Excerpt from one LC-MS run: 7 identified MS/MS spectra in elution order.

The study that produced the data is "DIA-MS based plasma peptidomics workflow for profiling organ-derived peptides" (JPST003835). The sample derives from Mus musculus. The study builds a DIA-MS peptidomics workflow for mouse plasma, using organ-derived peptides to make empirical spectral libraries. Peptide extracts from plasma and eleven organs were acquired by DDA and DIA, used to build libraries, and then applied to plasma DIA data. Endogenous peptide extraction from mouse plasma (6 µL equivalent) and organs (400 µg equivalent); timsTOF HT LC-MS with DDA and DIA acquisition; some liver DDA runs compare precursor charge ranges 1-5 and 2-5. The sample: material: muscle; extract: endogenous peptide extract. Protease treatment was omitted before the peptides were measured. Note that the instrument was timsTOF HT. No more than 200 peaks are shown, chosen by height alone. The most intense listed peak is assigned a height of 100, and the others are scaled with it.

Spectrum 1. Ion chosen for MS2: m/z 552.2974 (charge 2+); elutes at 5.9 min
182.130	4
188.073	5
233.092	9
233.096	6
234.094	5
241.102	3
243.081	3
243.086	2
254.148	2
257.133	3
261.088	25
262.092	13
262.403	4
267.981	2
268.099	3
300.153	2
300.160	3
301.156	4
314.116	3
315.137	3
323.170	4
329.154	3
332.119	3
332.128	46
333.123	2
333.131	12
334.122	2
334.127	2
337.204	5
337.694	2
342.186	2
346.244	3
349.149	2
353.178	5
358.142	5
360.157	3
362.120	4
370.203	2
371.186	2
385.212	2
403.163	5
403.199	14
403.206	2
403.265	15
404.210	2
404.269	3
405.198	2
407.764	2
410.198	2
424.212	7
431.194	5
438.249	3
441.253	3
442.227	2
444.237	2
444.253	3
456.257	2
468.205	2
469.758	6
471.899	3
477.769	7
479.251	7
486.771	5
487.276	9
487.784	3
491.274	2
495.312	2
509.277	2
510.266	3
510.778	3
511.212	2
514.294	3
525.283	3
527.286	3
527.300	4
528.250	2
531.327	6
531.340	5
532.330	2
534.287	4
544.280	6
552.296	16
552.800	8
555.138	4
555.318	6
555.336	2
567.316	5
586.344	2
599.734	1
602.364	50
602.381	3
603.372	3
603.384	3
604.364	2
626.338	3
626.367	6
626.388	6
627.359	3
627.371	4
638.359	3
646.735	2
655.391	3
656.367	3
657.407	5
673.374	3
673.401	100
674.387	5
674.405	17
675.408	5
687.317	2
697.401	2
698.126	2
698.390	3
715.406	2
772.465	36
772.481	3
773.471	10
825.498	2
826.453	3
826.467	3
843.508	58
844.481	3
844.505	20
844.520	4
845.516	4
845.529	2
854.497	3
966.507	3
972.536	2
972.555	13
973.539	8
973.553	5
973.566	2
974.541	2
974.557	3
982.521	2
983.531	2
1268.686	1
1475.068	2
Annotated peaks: y3 346.244, y4 403.265, y5 531.327, y6 602.364, y7 673.401, y7^2 337.204, y8 772.465, y9 843.508, y10 972.555, y10^2 486.771, b2 261.088, b3 332.128, b4 431.194, b10^2 479.251, y5-NH3 514.294, y7-NH3 656.367, y9-NH3 826.467, y10-H2O^2 477.769, b2-H2O 243.081, b3-H2O 314.116, a2 233.096, a4 403.199, precursor^2 552.296, b3 iso1 333.131, y4 iso1 404.269, y5 iso1 532.330, precursor^2 iso1 552.800, y6 iso1 603.372, y7 iso1 674.405, y7 iso2 675.408, y8 iso1 773.471, y9 iso1 844.505, y9 iso2 845.516, y10 iso1 973.553, y10 iso1 973.566, y10 iso2 974.557
Suggested sequence: MEAVAAQGKAK
Probability: 99%
Precursor mass error: -0.2 ppm | Protein: Phosphoglycerate mutase 2 (Pgam2, O70250)

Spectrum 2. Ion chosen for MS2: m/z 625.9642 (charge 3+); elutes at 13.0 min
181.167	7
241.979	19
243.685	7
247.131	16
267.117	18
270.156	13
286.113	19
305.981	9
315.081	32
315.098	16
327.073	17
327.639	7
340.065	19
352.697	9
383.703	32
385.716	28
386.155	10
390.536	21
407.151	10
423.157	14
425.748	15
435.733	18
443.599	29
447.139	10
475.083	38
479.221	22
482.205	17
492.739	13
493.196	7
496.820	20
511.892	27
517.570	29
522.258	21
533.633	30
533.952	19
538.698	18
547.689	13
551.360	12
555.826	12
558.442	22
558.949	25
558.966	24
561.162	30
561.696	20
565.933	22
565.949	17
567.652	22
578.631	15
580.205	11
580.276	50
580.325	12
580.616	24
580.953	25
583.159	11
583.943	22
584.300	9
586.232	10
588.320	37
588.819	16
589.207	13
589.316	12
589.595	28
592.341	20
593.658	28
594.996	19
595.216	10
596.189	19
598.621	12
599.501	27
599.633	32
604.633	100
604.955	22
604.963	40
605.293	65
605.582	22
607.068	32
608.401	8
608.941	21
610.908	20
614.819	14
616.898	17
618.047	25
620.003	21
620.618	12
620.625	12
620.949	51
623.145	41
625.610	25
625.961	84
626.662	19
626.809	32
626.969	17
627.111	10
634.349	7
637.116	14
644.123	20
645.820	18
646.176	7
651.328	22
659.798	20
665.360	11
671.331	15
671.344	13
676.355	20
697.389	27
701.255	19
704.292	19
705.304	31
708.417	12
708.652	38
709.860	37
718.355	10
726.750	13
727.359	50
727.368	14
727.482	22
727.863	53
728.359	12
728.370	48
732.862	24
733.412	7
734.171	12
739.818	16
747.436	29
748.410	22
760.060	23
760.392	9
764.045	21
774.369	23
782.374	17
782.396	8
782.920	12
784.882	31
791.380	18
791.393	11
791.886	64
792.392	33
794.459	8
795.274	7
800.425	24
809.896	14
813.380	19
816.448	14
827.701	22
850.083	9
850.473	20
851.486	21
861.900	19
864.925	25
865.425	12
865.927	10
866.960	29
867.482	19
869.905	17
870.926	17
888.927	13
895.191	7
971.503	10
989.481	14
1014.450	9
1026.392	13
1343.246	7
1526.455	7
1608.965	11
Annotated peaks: y6 665.360, y8 850.473, y8^2 425.748, y11^2 588.320, y12^2 645.820, y13^2 727.359, y14^2 791.380, y15^2 864.925, b4 586.232, b5 701.255, b8 1026.392, y13-H2O^2 718.355, y14-H2O^2 782.374, a2 267.117, precursor^3 625.961, y11^2 iso1 588.819, y11^2 iso2 589.316, y13^2 iso1 727.863, y13^2 iso2 728.359, y13^2 iso2 728.370, y15^2 iso1 865.425, y15^2 iso2 865.927
Suggested sequence: M[+15.9949]FQYDSTHGKFNGTVK
Probability: 90%
Precursor mass error: +4.6 ppm

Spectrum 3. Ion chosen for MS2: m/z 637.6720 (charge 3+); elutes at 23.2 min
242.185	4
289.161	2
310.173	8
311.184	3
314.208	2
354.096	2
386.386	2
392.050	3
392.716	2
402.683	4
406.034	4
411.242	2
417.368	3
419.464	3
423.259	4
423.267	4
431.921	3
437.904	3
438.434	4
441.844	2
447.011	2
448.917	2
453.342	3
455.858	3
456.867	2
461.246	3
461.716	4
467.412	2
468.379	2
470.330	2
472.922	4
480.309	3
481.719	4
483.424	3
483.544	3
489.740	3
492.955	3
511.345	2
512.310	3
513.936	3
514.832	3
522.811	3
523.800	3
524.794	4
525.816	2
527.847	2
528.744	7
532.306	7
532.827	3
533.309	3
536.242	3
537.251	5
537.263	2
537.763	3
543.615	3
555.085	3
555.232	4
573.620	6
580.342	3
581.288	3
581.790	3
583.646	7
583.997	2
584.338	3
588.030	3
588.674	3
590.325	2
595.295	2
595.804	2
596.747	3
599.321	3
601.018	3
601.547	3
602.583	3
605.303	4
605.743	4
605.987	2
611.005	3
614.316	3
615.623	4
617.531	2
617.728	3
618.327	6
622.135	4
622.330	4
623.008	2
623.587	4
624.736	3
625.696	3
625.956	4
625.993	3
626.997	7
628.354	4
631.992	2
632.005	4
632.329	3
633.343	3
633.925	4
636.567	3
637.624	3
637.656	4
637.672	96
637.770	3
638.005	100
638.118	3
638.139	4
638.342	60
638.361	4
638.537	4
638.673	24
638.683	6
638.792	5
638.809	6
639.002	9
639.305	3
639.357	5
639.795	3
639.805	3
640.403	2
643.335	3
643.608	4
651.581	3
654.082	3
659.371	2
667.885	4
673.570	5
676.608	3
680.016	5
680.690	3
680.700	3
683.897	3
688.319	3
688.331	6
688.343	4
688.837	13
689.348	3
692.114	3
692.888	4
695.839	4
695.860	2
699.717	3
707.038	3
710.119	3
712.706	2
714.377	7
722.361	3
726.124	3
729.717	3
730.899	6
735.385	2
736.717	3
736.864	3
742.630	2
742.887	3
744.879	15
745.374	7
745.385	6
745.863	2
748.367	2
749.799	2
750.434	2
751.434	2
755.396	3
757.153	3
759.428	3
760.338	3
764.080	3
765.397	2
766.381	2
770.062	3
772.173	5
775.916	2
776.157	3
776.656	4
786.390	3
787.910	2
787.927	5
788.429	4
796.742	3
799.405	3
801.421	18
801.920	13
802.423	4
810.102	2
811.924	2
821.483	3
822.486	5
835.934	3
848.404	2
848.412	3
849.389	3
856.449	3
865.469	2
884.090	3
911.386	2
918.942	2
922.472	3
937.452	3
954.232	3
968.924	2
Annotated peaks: y2 310.173, y3 423.259, y6 750.434, y7 821.483, y7^2 411.242, y9^2 532.306, y12^2 735.385, b5 605.303, b7 848.404, b8^2 481.719, b10^2 581.288, b12^2 688.331, b13^2 744.879, b14^2 801.421, b15^2 865.469, y9-NH3^2 523.800, b9-NH3^2 537.251, b15-H2O^2 856.449, precursor-NH3^3 632.005, precursor^3 637.672, b10^2 iso1 581.790, precursor^3 iso1 638.005, precursor^3 iso2 638.342, precursor^3 iso3 638.673, b13^2 iso1 745.385, y6 iso1 751.434, b14^2 iso1 801.920, b14^2 iso2 802.423
Suggested sequence: GLRDYQDNKADVILKY
Probability: 99%
Precursor mass error: +2.3 ppm

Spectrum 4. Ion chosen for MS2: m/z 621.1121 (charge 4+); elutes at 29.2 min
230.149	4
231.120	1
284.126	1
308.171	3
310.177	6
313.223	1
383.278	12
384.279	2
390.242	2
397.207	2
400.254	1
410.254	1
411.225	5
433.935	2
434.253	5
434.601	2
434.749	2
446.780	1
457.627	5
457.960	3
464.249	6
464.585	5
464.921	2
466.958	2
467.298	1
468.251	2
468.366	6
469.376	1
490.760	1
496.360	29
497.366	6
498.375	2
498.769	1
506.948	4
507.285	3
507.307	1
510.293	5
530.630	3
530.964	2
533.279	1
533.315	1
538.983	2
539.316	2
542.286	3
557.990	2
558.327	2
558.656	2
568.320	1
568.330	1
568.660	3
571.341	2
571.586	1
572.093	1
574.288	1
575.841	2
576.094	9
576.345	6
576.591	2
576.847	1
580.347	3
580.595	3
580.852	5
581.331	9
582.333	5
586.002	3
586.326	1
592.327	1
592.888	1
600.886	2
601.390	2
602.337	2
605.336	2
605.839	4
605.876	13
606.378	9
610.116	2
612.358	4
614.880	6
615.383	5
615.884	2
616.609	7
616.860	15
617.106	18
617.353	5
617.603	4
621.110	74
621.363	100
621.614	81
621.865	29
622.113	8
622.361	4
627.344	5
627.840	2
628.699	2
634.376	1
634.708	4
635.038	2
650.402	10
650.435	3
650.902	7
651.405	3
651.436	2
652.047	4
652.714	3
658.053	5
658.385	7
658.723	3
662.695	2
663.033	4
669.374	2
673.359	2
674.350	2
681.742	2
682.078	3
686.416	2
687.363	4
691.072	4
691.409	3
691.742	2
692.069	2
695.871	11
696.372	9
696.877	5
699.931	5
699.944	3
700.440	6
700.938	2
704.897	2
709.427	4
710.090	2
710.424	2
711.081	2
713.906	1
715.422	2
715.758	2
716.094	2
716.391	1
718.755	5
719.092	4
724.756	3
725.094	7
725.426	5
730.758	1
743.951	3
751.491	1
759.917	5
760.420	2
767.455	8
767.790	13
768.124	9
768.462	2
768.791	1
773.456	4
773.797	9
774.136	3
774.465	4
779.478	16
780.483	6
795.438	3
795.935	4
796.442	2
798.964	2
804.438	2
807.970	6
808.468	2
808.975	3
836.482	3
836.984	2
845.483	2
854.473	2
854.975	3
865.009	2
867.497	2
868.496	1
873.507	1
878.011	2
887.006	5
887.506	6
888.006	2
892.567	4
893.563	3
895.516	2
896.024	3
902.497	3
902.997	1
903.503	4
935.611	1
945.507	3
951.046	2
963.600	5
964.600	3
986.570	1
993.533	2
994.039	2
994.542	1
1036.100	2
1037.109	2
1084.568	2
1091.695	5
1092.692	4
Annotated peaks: y2 310.177, y3 411.225, y4 510.293, y5 581.331, y6 709.427, y8 867.497, y8^2 434.253, y9^2 498.769, y10^2 542.286, y12^2 627.344, y13^2 695.871, y13^3 464.249, y14^2 759.917, y14^3 506.948, y15^2 795.438, y15^3 530.630, y16^3 568.320, y19^2 993.533, y19^3 662.695, b3 383.278, b4 496.360, b6 650.435, b7 779.478, b7^2 390.242, b8 892.567, b8^2 446.780, b9 963.600, b10 1091.695, b11^2 614.880, b11^3 410.254, b12^2 650.402, b12^3 433.935, b13^2 699.931, b13^3 466.958, b15^2 807.970, b15^3 538.983, b16^2 836.482, b16^3 557.990, b17^2 887.006, b18^2 951.046, b18^3 634.376, b19^2 986.570, b19^3 658.053, b20^2 1036.100, b20^3 691.072, b21^3 724.756, b22^3 767.455, y10-H2O^2 533.279, y13-NH3^2 687.363, b11-H2O^2 605.876, b15-H2O^2 798.964, a4 468.366, a9 935.611, precursor-H2O^4 616.609, precursor-NH3^4 616.860, precursor^4 621.110, int(TK) 230.149, int(PGE) 284.126, int(HAV) 308.171, int(LAK) 313.223, int(LPGE) 397.207, int(TKAV) 400.254, b3 iso1 384.279, y13^3 iso1 464.585, y13^3 iso2 464.921, b4 iso1 497.366, y14^3 iso1 507.285, y15^3 iso1 530.964, b15^3 iso1 539.316, b16^3 iso1 558.327, y5 iso1 582.333, b11-H2O^2 iso1 606.378, b11^2 iso1 615.383, b11^2 iso2 615.884, precursor-NH3^4 iso1 617.106, precursor-NH3^4 iso2 617.353, precursor-NH3^4 iso3 617.603, precursor^4 iso1 621.363, precursor^4 iso2 621.614, precursor^4 iso3 621.865, y12^2 iso1 627.840, b12^2 iso1 650.902, b12^2 iso2 651.405, b6 iso1 651.436, b19^3 iso1 658.385, b19^3 iso2 658.723, y19^3 iso1 663.033, b20^3 iso1 691.409, b20^3 iso2 691.742, y13^2 iso1 696.372, y13^2 iso2 696.877, y6 iso1 710.424, b21^3 iso1 725.094, b21^3 iso2 725.426, y14^2 iso1 760.420, b22^3 iso1 767.790, b22^3 iso2 768.124, b22^3 iso3 768.462, b7 iso1 780.483, y15^2 iso1 795.935, y15^2 iso2 796.442, b15^2 iso1 808.468, b15^2 iso2 808.975, b16^2 iso1 836.984, y8 iso1 868.496, b17^2 iso1 887.506, b17^2 iso2 888.006, b8 iso1 893.563, b9 iso1 964.600, y19^2 iso1 994.039, y19^2 iso2 994.542, b10 iso1 1092.692
Suggested sequence: RLLLPGELAKHAVSEGTKAVTKY
Probability: 99%
Precursor mass error: +3.1 ppm

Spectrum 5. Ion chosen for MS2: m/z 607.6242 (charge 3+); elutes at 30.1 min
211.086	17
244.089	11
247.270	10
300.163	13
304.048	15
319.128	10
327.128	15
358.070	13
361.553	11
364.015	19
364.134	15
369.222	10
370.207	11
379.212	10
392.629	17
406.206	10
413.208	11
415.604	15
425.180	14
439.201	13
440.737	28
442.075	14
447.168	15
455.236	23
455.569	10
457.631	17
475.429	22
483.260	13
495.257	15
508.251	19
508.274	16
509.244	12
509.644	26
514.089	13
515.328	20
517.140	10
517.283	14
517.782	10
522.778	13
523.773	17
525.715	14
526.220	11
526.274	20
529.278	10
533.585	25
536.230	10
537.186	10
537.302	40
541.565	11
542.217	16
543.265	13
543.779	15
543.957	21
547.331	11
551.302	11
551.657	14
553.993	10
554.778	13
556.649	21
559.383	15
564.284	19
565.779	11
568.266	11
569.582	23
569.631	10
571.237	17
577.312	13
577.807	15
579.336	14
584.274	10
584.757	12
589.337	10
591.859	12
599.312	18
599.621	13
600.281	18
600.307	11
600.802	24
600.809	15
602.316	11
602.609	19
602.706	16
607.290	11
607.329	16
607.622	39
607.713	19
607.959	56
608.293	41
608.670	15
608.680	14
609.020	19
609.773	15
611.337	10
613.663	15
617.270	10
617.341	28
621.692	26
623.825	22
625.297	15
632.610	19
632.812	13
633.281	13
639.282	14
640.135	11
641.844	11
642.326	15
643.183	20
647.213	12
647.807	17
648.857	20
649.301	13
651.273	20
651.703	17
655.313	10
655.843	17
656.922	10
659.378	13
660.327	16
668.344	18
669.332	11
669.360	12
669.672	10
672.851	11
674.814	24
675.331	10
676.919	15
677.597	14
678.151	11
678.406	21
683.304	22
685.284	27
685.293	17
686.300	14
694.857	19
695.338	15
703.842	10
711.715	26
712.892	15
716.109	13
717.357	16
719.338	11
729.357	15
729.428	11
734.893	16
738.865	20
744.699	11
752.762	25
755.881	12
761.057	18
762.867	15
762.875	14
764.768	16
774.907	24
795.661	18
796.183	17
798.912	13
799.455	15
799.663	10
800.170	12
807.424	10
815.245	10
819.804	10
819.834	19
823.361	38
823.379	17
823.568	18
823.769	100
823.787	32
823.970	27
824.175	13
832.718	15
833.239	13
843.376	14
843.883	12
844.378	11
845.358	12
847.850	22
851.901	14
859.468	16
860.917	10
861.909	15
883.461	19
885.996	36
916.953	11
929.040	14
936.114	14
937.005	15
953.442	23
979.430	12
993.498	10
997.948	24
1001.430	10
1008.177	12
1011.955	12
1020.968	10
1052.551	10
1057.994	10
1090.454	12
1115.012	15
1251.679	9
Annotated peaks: y4 571.237, y5 685.284, y7 979.430, y10^2 674.814, y11^2 738.865, b8^2 495.257, b12^2 762.867, y8-NH3 1090.454, y13-NH3^2 851.901, b3-H2O 327.128, b7-NH3^2 413.208, precursor^3 607.622, precursor^3 iso1 607.959, precursor^3 iso2 608.293
Suggested sequence: TNEKLQQFFNHHMF
Probability: 90%
Precursor mass error: +2.4 ppm

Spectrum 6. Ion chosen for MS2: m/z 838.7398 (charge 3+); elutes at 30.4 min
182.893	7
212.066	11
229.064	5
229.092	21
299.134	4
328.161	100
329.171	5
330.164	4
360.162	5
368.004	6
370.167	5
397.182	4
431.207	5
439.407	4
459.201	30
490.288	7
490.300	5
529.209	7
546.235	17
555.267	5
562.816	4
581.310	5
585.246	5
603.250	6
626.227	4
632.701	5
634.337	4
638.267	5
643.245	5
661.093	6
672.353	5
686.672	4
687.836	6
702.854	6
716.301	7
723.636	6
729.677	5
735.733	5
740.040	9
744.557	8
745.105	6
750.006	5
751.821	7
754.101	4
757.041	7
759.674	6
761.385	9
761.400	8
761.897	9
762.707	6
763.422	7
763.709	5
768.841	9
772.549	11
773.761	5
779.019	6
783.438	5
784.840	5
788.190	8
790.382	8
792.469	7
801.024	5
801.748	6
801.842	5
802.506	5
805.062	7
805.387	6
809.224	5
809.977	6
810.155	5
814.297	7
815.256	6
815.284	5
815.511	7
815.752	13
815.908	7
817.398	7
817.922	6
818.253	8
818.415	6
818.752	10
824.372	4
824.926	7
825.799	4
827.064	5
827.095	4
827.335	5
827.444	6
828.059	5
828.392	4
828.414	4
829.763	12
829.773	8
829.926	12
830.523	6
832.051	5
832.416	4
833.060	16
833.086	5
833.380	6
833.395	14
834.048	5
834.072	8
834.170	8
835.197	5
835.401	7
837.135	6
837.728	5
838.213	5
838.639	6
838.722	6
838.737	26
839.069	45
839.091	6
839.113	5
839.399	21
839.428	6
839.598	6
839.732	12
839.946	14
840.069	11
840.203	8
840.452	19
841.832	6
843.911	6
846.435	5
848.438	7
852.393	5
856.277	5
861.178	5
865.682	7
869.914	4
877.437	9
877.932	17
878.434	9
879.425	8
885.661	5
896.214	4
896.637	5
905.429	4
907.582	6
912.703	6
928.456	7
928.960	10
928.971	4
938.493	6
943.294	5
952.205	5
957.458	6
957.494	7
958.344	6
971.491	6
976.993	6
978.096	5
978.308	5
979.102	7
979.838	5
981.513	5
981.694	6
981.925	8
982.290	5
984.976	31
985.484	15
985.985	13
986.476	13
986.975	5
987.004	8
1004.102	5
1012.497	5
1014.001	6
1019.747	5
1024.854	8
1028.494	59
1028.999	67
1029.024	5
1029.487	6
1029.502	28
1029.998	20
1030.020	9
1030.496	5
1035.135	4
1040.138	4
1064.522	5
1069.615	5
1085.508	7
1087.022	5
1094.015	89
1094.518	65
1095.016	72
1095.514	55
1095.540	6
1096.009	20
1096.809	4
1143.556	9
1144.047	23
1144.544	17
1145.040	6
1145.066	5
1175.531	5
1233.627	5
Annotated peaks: y4 490.288, y13^2 761.385, y15^2 877.437, y18^2 984.976, y19^2 1028.494, y20^2 1094.015, y20^3 729.677, y21^2 1143.556, y21^3 762.707, b2 229.092, b3 328.161, b4 459.201, b5 546.235, b6 603.250, y20-NH3^2 1085.508, b2-NH3 212.066, b5-NH3 529.209, b6-H2O 585.246, b7-NH3 643.245, a4 431.207, precursor-NH3^3 833.060, precursor-NH3^3 iso1 833.395, y15^2 iso1 877.932, y15^2 iso2 878.434, y18^2 iso1 985.484, y18^2 iso2 985.985, y19^2 iso1 1028.999, y19^2 iso2 1029.502, y19^2 iso3 1029.998, y20^2 iso1 1094.518, y20^2 iso2 1095.016, y20^2 iso3 1095.514
Suggested sequence: NNVMSGGTTMYPGIADRMQKEIT
Probability: 90%
Precursor mass error: +10.5 ppm | Protein: Actin, alpha skeletal muscle (Acta1, P68134)

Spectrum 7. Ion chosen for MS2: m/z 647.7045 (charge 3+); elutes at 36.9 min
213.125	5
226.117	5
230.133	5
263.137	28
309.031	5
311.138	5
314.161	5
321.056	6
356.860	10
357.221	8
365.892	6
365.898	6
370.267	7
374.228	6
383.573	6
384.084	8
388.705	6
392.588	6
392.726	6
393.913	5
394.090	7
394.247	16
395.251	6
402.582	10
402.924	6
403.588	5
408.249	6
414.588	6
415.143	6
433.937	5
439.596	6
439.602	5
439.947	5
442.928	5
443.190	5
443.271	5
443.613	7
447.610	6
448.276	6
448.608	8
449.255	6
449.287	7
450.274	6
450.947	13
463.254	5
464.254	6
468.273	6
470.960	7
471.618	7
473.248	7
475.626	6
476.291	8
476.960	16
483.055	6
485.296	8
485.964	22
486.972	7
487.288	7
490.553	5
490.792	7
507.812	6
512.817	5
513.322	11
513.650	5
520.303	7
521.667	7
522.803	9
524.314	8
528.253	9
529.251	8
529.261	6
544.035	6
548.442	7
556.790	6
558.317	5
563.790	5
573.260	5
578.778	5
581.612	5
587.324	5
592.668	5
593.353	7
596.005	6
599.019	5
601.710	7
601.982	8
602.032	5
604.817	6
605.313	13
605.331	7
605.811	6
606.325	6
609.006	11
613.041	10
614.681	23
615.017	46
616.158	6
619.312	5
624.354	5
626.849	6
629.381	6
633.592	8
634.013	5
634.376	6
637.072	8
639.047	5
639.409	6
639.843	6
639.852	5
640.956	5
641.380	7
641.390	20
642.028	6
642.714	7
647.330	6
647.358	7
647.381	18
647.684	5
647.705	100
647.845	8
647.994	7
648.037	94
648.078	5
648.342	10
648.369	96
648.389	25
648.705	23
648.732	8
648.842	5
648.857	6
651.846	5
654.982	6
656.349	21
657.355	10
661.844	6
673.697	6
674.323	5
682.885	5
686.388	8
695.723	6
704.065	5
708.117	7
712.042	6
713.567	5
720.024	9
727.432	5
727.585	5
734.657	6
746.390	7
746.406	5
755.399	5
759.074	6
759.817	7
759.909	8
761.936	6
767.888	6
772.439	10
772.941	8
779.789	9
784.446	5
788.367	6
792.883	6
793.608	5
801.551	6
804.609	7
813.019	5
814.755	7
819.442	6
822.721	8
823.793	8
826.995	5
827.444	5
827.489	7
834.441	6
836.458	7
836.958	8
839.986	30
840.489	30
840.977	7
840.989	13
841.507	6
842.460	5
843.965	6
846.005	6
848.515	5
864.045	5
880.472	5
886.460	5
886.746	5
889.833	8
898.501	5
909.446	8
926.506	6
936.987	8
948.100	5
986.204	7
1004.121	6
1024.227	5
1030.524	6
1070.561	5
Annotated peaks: y2 263.137, y5 528.253, y6 656.349, y7 784.446, y7^2 392.726, y9^2 522.803, y10^2 587.324, y11^2 651.846, y13^2 772.439, y14^2 836.458, y16^3 614.681, b6 639.409, b8^2 449.255, b15^2 839.986, y14-H2O^2 827.444, b8-NH3 880.472, b11-H2O^2 634.376, precursor-NH3^3 642.028, precursor^3 647.705, y5 iso1 529.261, y16^3 iso1 615.017, precursor^3 iso1 648.037, precursor^3 iso2 648.369, precursor^3 iso3 648.705, y6 iso1 657.355, y13^2 iso1 772.941, y14^2 iso1 836.958, b15^2 iso1 840.489, b15^2 iso2 840.989
Suggested sequence: VGLQKIEEIFKKAGHPF
Probability: 90%
Precursor mass error: +1.7 ppm | Protein: Creatine kinase M-type (Ckm, P07310)